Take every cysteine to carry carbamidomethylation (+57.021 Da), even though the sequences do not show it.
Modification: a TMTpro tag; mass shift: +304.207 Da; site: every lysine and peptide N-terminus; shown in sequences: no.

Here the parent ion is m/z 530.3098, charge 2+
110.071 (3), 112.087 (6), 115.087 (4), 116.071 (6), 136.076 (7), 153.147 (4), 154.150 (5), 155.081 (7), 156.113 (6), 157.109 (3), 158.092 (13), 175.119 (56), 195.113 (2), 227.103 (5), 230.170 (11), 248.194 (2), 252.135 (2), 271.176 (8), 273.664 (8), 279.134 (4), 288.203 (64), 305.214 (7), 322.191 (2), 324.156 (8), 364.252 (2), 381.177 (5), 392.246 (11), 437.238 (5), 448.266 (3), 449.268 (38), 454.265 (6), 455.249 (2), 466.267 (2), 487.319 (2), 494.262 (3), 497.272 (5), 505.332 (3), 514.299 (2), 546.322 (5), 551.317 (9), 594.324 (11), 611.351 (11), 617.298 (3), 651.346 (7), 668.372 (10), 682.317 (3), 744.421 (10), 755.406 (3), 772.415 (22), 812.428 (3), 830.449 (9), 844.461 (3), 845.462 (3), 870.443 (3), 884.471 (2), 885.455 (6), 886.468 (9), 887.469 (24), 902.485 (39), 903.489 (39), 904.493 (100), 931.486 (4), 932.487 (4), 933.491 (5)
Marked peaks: 175.119 = y1 +R, 288.203 = y2 +L, 514.299 = y4 +PE, 611.351 = y5 +P, 668.372 = y6 +G, 392.246 = b1 +S, 449.268 = b2 +G, 546.322 = b3 +P, 772.415 = b5 +PE, 157.109 = y1-H2O, 158.092 = y1-NH3, 271.176 = y2-NH3, 497.272 = y4-NH3, 594.324 = y5-NH3, 651.346 = y6-NH3, 364.252 = a1, 744.421 = a5, 252.135 = int. GPP, 324.156 = int. PPE, 381.177 = int. GPPE, 437.238 = int. PPEL, 112.087 = R-NH3 immonium, 305.214 = tag ion
Call: SGPPELR [very strong, 99%]
Modifications: only the fixed ones; Error: +0.5 ppm; Bonds covered: 5 of 6; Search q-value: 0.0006; Protein's organism: Homo sapiens; Observed mass: 1058.605 Da

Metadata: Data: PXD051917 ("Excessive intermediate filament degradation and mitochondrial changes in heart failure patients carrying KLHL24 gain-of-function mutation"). Sample species: Homo sapiens. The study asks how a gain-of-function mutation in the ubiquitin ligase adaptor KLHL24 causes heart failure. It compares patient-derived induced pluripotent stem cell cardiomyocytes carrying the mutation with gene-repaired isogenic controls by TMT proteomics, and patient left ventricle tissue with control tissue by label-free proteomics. The peptides result from digestion with trypsin. The measurements used Orbitrap Exploris 480 as the mass spectrometer and HCD for fragmentation.